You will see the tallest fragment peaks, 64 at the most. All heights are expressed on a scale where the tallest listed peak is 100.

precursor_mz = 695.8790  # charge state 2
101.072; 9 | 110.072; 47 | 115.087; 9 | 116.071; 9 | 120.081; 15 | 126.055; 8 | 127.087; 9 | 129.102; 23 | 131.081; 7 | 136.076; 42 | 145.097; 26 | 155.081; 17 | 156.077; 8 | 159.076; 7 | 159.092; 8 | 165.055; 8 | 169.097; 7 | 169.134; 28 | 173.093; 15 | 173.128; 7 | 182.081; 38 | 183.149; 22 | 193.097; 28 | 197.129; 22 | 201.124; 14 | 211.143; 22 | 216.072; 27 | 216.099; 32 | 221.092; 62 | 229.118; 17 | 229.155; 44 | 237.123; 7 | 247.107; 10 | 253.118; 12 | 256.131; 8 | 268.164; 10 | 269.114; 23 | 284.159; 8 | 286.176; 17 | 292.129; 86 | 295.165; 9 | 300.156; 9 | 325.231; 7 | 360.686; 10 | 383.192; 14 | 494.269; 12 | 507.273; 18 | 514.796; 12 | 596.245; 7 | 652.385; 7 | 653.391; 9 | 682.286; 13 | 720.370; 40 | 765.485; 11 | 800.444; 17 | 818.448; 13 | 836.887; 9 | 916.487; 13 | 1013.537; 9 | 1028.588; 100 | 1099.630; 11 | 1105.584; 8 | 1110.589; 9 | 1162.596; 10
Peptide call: GYAAPLARYAAGPL, 0.99
Molecular formula: C65H99N17O17
Theoretical neutral mass: 1389.7405 Da
Bonds covered: 7 of 13
Source protein: Uncharacterized protein (HERILL_LOCUS13490, A0A7R8Z003)
Marked peaks: 136.076 imm(Y) | 193.097 a2 | 211.143 y2-H2O | 221.092 b2 | 229.155 y2 | 268.164 y3-H2O | 286.176 y3 | 292.129 b3 | 514.796 y10(2+) | 800.444 b8 | 818.448 y8 | 1028.588 y10 | 1099.630 y11 | 1105.584 b11 | 1162.596 b12

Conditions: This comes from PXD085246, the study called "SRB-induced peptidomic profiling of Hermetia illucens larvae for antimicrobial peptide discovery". The sample is from Hermetia illucens. Sample conditions: material: whole larvae; time: fifth-instar larvae, 24 h after challenge; treatment: untreated control; extract: 8 M urea lysate, ultrafiltration filtrate (peptides). The peptides under study were measured in the absence of a protease digestion step. Fragment spectra were generated by HCD and measured on Q Exactive HF-X.